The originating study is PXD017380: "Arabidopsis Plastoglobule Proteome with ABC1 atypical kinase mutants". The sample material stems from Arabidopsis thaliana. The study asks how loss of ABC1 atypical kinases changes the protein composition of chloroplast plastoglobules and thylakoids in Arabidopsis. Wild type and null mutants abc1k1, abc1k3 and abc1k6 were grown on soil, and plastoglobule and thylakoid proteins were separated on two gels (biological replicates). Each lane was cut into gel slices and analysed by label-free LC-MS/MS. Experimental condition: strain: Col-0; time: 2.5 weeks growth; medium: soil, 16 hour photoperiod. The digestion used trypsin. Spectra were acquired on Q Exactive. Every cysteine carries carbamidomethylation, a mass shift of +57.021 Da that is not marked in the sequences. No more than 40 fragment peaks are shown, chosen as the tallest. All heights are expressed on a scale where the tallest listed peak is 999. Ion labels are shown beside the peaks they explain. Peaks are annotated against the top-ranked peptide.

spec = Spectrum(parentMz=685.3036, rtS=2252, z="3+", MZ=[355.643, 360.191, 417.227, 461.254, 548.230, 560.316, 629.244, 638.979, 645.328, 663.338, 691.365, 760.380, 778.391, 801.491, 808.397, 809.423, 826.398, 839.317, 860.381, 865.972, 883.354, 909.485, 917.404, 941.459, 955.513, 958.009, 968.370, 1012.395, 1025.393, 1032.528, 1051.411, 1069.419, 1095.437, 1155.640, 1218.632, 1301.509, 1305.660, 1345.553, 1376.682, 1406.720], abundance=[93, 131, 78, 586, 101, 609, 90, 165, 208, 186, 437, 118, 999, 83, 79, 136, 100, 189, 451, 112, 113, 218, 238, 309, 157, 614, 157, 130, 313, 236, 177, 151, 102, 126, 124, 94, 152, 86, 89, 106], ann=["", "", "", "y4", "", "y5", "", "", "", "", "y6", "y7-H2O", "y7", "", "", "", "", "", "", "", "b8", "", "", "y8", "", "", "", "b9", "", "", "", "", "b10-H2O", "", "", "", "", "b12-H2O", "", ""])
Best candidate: AFNPTQAEETYSMVTANR + an aluminium ion in place of three protons (+23.958 Da) (site open) (confidence 40%) or something else (confidence 60%)